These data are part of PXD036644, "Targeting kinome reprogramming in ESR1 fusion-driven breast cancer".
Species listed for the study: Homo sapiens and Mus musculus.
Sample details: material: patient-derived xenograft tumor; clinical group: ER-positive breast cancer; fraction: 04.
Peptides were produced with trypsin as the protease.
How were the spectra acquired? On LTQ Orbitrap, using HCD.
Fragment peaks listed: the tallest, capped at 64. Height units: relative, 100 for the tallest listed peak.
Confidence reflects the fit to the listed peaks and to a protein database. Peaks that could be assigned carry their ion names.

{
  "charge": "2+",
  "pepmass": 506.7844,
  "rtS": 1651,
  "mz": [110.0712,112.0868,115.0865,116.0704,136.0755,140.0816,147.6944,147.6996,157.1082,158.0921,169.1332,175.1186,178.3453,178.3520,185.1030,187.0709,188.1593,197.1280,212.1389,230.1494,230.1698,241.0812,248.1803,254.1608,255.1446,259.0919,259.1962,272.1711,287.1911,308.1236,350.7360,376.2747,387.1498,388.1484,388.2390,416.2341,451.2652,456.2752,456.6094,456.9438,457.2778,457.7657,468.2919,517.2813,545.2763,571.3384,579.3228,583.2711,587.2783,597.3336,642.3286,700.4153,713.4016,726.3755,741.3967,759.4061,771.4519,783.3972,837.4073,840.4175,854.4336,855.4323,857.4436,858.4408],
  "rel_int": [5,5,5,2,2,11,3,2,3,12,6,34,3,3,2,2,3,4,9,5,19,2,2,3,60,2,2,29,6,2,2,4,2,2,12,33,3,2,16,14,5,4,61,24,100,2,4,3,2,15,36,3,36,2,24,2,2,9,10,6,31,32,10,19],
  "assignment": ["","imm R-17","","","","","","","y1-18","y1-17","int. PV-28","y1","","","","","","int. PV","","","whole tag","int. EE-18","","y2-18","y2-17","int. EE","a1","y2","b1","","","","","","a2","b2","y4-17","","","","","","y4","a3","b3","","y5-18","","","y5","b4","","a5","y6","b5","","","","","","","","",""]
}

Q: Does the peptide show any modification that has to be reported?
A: Yes: a TMT 6/10/11-plex tag on the N-terminus.

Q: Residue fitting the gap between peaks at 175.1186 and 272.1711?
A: A residue mass of 97.0528, that of proline (P), matches the observed gap of 97.0525.

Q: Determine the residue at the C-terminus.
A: That is arginine (R).

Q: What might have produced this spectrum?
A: [TMT6plex]-GEEPVPR
Reliability: high

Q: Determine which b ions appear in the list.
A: b1, b2, b3, b4 and b5.